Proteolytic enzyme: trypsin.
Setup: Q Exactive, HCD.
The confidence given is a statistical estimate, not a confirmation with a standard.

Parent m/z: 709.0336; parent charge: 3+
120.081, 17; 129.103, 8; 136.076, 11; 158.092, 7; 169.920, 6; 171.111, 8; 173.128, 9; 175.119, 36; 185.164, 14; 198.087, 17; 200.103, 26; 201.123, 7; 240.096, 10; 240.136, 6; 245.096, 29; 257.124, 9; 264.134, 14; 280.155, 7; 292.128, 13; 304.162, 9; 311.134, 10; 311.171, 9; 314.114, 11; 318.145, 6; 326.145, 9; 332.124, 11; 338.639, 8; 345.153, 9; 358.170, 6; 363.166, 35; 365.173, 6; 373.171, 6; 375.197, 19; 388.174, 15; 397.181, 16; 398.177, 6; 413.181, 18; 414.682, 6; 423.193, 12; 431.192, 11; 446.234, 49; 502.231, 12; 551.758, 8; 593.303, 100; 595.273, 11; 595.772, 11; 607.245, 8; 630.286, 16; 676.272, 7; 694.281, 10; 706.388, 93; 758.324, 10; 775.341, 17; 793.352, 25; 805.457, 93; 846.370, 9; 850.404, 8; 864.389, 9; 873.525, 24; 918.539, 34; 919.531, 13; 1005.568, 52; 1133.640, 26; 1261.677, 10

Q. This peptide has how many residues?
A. 19 residues long.

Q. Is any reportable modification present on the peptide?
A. Yes, it carries oxidation on M5.

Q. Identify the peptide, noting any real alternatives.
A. QYAPM[Oxidation]SVAQQSLVLFAAER [secure]

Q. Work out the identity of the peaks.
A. 175.119 y1 +R; 304.162 y2 +E; 375.197 y3 +A; 446.234 y4 +A; 593.303 y5 +F; 706.388 y6 +L; 805.457 y7 +V; 918.539 y8 +L; 1005.568 y9 +S; 1133.640 y10 +Q; 1261.677 y11 +Q; 292.128 b2 +QY; 363.166 b3 +A; 607.245 b5 +PM[Oxidation]; 694.281 b6 +S; 793.352 b7 +V; 864.389 b8 +A; 158.092 y1-NH3; 358.170 y3-NH3; 345.153 b3-H2O; 630.286 b6-CH4SO; 676.272 b6-H2O; 775.341 b7-H2O; 846.370 b8-H2O; 264.134 a2; 171.111 VA internal; 173.128 SL-CO internal; 200.103 AQ internal; 201.123 SL internal; 245.096 PM[Oxidation] internal; 257.124 QQ internal; 314.114 PM[Oxidation]S-H2O internal; 332.124 PM[Oxidation]S internal; 431.192 PM[Oxidation]SV internal; 502.231 PM[Oxidation]SVA internal; 120.081 imm(F); 136.076 imm(Y)